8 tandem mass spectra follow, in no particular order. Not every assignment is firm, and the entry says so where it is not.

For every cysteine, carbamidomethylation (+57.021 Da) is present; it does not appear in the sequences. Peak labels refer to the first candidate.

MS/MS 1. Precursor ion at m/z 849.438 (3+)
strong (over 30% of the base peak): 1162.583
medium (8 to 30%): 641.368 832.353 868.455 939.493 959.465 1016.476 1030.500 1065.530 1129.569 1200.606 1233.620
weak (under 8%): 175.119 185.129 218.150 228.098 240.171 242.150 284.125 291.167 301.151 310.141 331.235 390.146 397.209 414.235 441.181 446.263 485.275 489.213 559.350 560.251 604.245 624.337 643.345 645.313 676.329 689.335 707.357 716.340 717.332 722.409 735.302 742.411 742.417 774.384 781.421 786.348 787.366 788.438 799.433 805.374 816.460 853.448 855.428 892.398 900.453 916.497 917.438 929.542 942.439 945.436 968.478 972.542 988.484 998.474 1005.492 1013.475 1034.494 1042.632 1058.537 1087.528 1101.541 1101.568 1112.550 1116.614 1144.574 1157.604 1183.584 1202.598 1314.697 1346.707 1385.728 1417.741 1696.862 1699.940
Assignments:
| m/z | ion |
|---|---|
| 218.150 | y2 |
| 331.235 | y3 |
| 446.263 | y4 |
| 559.350 | y5 |
| 722.409 | y6 |
| 853.448 | y7 |
| 968.478 | y8 |
| 1065.530 | y9 |
| 1162.583 | y10 |
| 1233.620 | y11 |
| 1346.707 | y12 |
| 1417.741 | y13 |
| 301.151 | b2 |
| 414.235 | b3 |
| 485.275 | b4 |
| 641.368 | b6 |
| 742.411 | b7 |
| 799.433 | b8 |
| 959.465 | b9 |
| 1030.500 | b10 |
| 1129.569 | b11 |
| 1200.606 | b12 |
| 1144.574 | y10-H2O |
| 1058.537 | y21-NH3++ |
| 284.125 | b2-NH3 |
| 397.209 | b3-NH3 |
| 624.337 | b6-NH3 |
| 781.421 | b8-H2O |
| 942.439 | b9-NH3 |
| 1013.475 | b10-NH3 |
| 1112.550 | b11-NH3 |
| 1183.584 | b12-NH3 |
| 1101.568 | a11 |
| 185.129 | internal LA |
| 242.150 | internal LAG |
| 310.141 | internal PPD |
| 390.146 | internal TGCA |
| 441.181 | internal PPDM |
| 604.245 | internal PPDMY |
| 717.332 | internal PPDMYL |
| 735.302 | internal PDMYLD |
Putative peptide: [+43.0058]-KELAGVTGCAVAIAPPDMYLDLAK
Estimated probability: 0.90
Other candidates: n/a
PTMs: carbamylation on the N-terminus | Matched intensity: 68% | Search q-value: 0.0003 | Protein: Triosephosphate isomerase (tpiA, Q9Z6B9) | Residues whose order the peaks leave open: K1-E2, G5-V6, A23-K24

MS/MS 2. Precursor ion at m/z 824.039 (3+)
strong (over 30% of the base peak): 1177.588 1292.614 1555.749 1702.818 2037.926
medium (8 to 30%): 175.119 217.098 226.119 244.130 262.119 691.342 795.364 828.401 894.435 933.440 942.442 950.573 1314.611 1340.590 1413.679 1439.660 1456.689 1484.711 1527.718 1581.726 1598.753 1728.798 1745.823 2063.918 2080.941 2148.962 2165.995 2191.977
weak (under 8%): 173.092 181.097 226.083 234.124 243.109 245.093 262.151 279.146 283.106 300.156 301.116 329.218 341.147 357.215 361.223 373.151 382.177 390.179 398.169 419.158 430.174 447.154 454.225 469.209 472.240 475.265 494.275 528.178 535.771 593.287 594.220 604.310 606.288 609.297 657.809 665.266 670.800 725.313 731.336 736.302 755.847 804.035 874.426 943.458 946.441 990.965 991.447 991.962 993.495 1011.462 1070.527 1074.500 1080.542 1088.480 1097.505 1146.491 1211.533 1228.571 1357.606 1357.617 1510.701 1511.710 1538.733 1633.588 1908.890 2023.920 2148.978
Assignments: no ion series assigned
Putative peptide: no confident match

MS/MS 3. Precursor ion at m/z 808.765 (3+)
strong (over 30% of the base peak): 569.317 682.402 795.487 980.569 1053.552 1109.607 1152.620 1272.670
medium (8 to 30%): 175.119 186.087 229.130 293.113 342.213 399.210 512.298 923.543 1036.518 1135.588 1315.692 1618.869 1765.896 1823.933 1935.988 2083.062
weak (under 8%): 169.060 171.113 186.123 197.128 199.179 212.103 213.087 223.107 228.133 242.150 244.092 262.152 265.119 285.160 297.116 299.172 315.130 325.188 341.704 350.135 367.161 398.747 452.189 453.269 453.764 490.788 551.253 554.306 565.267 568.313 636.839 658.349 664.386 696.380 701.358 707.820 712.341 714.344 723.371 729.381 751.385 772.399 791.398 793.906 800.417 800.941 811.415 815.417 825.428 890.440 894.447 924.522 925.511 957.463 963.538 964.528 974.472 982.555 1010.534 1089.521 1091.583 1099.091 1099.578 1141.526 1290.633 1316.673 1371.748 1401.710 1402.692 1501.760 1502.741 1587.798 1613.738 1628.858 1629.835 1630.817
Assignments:
| m/z | ion |
|---|---|
| 175.119 | y1 |
| 262.152 | y2 |
| 399.210 | y3 |
| 512.298 | y4 |
| 569.317 | y5 |
| 285.160 | y5++ |
| 682.402 | y6 |
| 341.704 | y6++ |
| 795.487 | y7 |
| 923.543 | y8 |
| 980.569 | y9 |
| 490.788 | y9++ |
| 1109.607 | y10 |
| 1272.670 | y11 |
| 636.839 | y11++ |
| 1371.748 | y12 |
| 1628.858 | y15 |
| 1765.896 | y16 |
| 1935.988 | y18 |
| 2083.062 | y19 |
| 229.130 | b2 |
| 342.213 | b3 |
| 924.522 | b9 |
| 1053.552 | b10 |
| 1152.620 | b11 |
| 1315.692 | b12 |
| 658.349 | b12++ |
| 1501.760 | b14 |
| 751.385 | b14++ |
| 815.417 | b15++ |
| 664.386 | y6-H2O |
| 453.269 | y8-H2O++ |
| 453.764 | y8-NH3++ |
| 963.538 | y9-NH3 |
| 1091.583 | y10-H2O |
| 212.103 | b2-NH3 |
| 325.188 | b3-NH3 |
| 1036.518 | b10-NH3 |
| 1135.588 | b11-NH3 |
| 714.344 | b13-NH3++ |
| 171.113 | internal LG |
| 186.087 | internal GQ |
| 242.150 | internal QI |
| 265.119 | internal YE-CO |
| 293.113 | internal YE |
| 299.172 | internal GQI |
| 315.130 | internal EGQ |
| 350.135 | internal YEG |
Putative peptide: GK[+43.0058]LFLGHGAEVYEGQIIGIHSR
Estimated probability: 0.80
Other candidates: [+43.0058]-GKLFLGHGAEVYEGQIIGIHSR 0.10
The site of the modification is ambiguous.

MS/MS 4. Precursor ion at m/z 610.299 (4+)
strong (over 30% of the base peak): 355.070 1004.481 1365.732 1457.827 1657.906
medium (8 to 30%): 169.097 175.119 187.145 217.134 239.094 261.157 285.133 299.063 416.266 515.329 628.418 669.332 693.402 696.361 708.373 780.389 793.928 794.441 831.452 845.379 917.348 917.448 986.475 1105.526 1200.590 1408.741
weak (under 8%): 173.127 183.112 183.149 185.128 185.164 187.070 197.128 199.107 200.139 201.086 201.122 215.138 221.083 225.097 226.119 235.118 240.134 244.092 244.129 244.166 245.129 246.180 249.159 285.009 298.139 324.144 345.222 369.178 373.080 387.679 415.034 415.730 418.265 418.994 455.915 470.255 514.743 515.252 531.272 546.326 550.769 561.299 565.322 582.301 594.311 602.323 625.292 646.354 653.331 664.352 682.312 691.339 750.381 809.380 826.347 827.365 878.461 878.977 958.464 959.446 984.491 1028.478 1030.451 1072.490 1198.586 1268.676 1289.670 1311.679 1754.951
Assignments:
| m/z | ion |
|---|---|
| 246.180 | y2 |
| 418.265 | y4 |
| 546.326 | y5 |
| 693.402 | y6 |
| 415.730 | y7++ |
| 1311.679 | y10 |
| 1408.741 | y11 |
| 470.255 | y11+++ |
| 561.299 | y13+++ |
| 244.092 | b3 |
| 917.348 | b9 |
| 1030.451 | b10 |
| 201.122 | y4-NH3++ |
| 696.361 | y11-NH3++ |
Putative peptide: GGEAFHTGCIPFYK[+43.0058]HFQTAVK
Estimated probability: 0.35
Other candidates: n/a

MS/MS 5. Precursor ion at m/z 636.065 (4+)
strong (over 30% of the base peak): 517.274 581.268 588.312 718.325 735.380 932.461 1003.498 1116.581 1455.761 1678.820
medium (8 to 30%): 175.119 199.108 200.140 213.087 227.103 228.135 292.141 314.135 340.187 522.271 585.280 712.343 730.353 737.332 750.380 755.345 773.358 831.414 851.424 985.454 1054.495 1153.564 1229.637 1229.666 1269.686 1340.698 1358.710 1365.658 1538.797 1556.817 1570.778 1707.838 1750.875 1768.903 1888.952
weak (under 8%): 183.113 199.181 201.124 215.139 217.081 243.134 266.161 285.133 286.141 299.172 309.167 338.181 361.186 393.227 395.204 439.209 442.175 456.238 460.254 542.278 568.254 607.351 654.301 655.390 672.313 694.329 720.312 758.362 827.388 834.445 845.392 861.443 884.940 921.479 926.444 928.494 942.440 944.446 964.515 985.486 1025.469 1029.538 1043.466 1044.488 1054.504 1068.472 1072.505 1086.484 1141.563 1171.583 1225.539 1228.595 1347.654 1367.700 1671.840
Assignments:
| m/z | ion |
|---|---|
| 175.119 | y1 |
| 338.181 | y2 |
| 395.204 | y3 |
| 581.268 | y5 |
| 718.325 | y6 |
| 831.414 | y7 |
| 932.461 | y8 |
| 1003.498 | y9 |
| 1116.581 | y10 |
| 1229.666 | y11 |
| 1358.710 | y12 |
| 1455.761 | y13 |
| 1556.817 | y14 |
| 1671.840 | y15 |
| 1768.903 | y16 |
| 884.940 | y16++ |
| 309.167 | b2 |
| 456.238 | b3 |
| 585.280 | b4 |
| 672.313 | b5 |
| 773.358 | b6 |
| 1086.484 | b9 |
| 985.486 | y9-H2O |
| 1340.698 | y12-H2O |
| 1538.797 | y14-H2O |
| 1750.875 | y16-H2O |
| 292.141 | b2-NH3 |
| 439.209 | b3-NH3 |
| 568.254 | b4-NH3 |
| 654.301 | b5-H2O |
| 755.345 | b6-H2O |
| 1068.472 | b9-H2O |
| 199.108 | internal TP |
| 213.087 | internal PD |
| 215.139 | internal TI |
| 217.081 | internal ES |
| 227.103 | internal PE |
| 243.134 | internal EI |
| 285.133 | internal HF |
| 286.141 | internal STP |
| 314.135 | internal TPD |
| 340.187 | internal PEI |
Putative peptide: K[+43.0058]HFESTPDTPEIIATIHGEGYR
Estimated probability: 0.85
Other candidates: n/a
PTMs: carbamylation on K1 | Matched intensity: 57% | Protein: Aerobic respiration control protein ArcA (arcA, A0A7H8UA46) | Residues whose order the peaks leave open: K1-H2, G18-E19

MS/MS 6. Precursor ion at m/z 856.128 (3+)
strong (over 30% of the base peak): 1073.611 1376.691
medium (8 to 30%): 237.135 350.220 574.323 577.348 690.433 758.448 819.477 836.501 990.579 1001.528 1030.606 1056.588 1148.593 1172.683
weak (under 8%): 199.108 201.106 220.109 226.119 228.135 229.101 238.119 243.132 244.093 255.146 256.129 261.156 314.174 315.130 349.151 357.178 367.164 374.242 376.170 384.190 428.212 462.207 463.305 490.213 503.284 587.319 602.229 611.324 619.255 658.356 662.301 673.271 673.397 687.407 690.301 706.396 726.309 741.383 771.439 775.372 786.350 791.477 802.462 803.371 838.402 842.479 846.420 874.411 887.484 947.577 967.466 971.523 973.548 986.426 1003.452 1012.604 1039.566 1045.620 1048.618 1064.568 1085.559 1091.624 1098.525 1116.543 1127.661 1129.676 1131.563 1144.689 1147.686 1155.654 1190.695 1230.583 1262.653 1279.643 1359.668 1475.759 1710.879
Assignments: no ion series assigned
Putative peptide: no confident match

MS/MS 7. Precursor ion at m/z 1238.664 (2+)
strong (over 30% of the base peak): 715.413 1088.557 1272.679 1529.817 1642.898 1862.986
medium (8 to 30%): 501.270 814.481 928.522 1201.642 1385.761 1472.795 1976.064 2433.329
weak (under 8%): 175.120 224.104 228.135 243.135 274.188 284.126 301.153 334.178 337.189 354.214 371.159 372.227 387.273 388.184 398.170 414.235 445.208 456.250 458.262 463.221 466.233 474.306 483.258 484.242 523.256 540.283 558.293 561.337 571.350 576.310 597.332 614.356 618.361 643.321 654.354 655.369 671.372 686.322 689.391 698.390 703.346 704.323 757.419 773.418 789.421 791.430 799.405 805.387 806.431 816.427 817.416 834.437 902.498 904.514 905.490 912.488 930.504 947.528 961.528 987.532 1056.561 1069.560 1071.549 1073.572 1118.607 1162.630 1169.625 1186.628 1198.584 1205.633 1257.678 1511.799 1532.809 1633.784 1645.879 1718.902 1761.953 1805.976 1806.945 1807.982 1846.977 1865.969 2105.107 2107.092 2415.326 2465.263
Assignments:
| m/z | ion |
|---|---|
| 175.120 | y1 |
| 274.188 | y2 |
| 387.273 | y3 |
| 474.306 | y4 |
| 561.337 | y5 |
| 618.361 | y6 |
| 715.413 | y7 |
| 814.481 | y8 |
| 928.522 | y9 |
| 1088.557 | y10 |
| 1201.642 | y11 |
| 1272.679 | y12 |
| 1385.761 | y13 |
| 1472.795 | y14 |
| 1529.817 | y15 |
| 1642.898 | y16 |
| 1805.976 | y17 |
| 1862.986 | y18 |
| 1976.064 | y19 |
| 2105.107 | y20 |
| 372.227 | b3 |
| 501.270 | b4 |
| 614.356 | b5 |
| 671.372 | b6 |
| 834.437 | b7 |
| 947.528 | b8 |
| 698.390 | y7-NH3 |
| 1511.799 | y15-H2O |
| 354.214 | b3-H2O |
| 483.258 | b4-H2O |
| 484.242 | b4-NH3 |
| 597.332 | b5-NH3 |
| 654.354 | b6-NH3 |
| 816.427 | b7-H2O |
| 817.416 | b7-NH3 |
| 930.504 | b8-NH3 |
| 1073.572 | b10-H2O |
| 1257.678 | b12-H2O |
| 243.135 | internal EL |
| 301.153 | internal K[+43.0058]E |
| 334.178 | internal LGY |
| 388.184 | internal SK[+43.0058]E |
| 414.235 | internal K[+43.0058]EL |
| 463.221 | internal ELGY |
Putative peptide: LSK[+43.0058]ELGYLGSLAICNVPGSSLVR
Estimated probability: 0.90
Other candidates: n/a
PTMs: carbamylation on K3 | Matched intensity: 82% | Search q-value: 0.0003 | Residues whose order the peaks leave open: L1-K3

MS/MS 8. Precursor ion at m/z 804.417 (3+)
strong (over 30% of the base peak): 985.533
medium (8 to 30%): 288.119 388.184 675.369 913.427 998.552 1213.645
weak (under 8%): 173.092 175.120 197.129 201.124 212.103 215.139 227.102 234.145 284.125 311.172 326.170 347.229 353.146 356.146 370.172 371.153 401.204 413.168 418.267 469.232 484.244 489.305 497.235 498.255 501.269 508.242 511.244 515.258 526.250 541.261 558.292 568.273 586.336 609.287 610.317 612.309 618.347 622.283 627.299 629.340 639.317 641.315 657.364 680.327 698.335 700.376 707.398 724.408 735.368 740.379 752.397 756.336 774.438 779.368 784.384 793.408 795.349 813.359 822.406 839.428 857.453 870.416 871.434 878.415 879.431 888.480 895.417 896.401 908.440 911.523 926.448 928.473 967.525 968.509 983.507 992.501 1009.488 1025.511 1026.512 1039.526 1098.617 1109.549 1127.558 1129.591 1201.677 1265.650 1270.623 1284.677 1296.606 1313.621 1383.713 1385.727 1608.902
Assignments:
| m/z | ion |
|---|---|
| 234.145 | y2 |
| 347.229 | y3 |
| 418.267 | y4 |
| 489.305 | y5 |
| 618.347 | y6 |
| 675.369 | y7 |
| 774.438 | y8 |
| 888.480 | y9 |
| 985.533 | y10 |
| 1098.617 | y11 |
| 1213.645 | y12 |
| 1284.677 | y13 |
| 1385.727 | y14 |
| 388.184 | b3 |
| 501.269 | b4 |
| 558.292 | b5 |
| 784.384 | b7 |
| 913.427 | b8 |
| 1026.512 | b9 |
| 1127.558 | b10 |
| 1313.621 | b12 |
| 201.124 | y4-NH3++ |
| 657.364 | y7-H2O |
| 967.525 | y10-H2O |
| 968.509 | y10-NH3 |
| 370.172 | b3-H2O |
| 371.153 | b3-NH3 |
| 484.244 | b4-NH3 |
| 541.261 | b5-NH3 |
| 895.417 | b8-H2O |
| 896.401 | b8-NH3 |
| 1009.488 | b9-NH3 |
| 1109.549 | b10-H2O |
| 1296.606 | b12-NH3 |
| 173.092 | internal TA |
| 197.129 | internal IT-H2O |
| 212.103 | internal PN |
| 215.139 | internal IT |
| 227.102 | internal PE |
| 284.125 | internal GPE |
| 288.119 | internal TAD |
| 311.172 | internal PNV |
| 326.170 | internal DIP |
| 356.146 | internal PEE |
| 401.204 | internal ITAD |
| 413.168 | internal GPEE |
| 469.232 | internal PEEI |
| 497.235 | internal PNVGE |
| 568.273 | internal PNVGEA |
| 641.315 | internal PEEITA |
Putative peptide: DTK[+43.0058]LGPEEITADIPNVGEAALSK
Estimated probability: 0.60
Other candidates: [+43.0058]-DTKLGPEEITADIPNVGEAALSK 0.30
The site of the modification is ambiguous.

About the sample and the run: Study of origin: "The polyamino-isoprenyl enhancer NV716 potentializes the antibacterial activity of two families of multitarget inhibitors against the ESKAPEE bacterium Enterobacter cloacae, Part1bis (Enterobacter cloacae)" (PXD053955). The biological material was derived from Enterobacter cloacae. Protein cleavage by trypsin. The measurements were made on Q Exactive Plus. Fragments with a clear isotope pattern were recalculated as singly charged ions.